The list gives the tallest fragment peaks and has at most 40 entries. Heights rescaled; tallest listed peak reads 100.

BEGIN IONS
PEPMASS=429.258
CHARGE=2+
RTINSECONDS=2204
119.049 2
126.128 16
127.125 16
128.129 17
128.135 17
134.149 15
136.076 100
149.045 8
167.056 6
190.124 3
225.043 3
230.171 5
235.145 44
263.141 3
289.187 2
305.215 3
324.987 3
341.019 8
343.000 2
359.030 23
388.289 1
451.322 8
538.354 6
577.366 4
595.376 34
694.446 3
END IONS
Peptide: YVGIHLR
Confidence: 80%
Runners-up: another sequence or form (20%)
Measured neutral mass: 856.501 Da
Labelled peaks:
538.354 → y4
595.376 → y5
694.446 → y6
263.141 → b2
235.145 → a2
136.076 → Imm-Y

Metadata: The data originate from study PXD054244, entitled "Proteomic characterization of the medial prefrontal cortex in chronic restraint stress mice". The sample is from Mus musculus. Recorded for this sample: material: medial prefrontal cortex. The proteins underwent trypsin digestion. Instrument: Orbitrap Fusion Lumos.